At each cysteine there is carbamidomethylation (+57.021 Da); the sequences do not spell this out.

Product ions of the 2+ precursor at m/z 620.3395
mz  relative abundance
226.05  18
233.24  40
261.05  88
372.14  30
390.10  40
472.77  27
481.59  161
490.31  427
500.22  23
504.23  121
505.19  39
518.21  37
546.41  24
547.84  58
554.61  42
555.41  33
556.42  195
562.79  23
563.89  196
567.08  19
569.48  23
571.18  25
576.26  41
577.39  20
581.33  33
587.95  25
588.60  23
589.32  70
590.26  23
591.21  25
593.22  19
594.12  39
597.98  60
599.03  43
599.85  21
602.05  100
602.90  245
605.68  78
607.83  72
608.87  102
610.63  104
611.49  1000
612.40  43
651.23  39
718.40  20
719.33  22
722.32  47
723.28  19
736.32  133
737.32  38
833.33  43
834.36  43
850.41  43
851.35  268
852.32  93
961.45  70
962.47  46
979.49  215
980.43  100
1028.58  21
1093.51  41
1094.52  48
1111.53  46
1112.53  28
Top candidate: LFKDFAKENK
Confidence: 0.99
Monoisotopic mass: 1238.6659 Da
Matched intensity: 59%
Bonds covered: 7 of 9
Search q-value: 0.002
Order taken from the database: F2-K3, E8-N9
Fragment assignments:
233.24 a2
261.05 y2 or b2
390.10 y3
490.31 y8++ or b8++
500.22 y4-H2O
504.23 b4
505.19 b4 isotope
518.21 y4
563.89 y9++
571.18 y5-H2O
589.32 y5
590.26 y5 isotope
611.49 precursor-H2O++
651.23 b5
718.40 y6-H2O
719.33 y6-NH3
722.32 b6
723.28 b6 isotope
736.32 y6
737.32 y6 isotope
834.36 y7-NH3
850.41 b7
851.35 y7
852.32 y7 isotope
979.49 y8 or b8
1093.51 b9

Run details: The sample originates from Vibrio cholerae. The study asks how the rhomboid-like protease rhombosortase (RssP) affects the release of GlyGly-CTERM proteins such as the serine protease VesB by Vibrio cholerae. Culture supernatants of wild type and an rssP::kan insertion mutant grown in LB were pooled from three experiments, separated by SDS-PAGE into ten gel segments and compared by spectral counting. Experimental condition: strain: N16961 (El Tor O1); material: culture supernatant; genotype: rssP::kan (rhombosortase VC1981 insertion mutant); medium: LB broth; fraction: gel segment 10. Enzymatic digestion was performed using trypsin. Acquisition was done on LTQ Orbitrap Velos. Fragment m/z values are accurate only to about 0.5.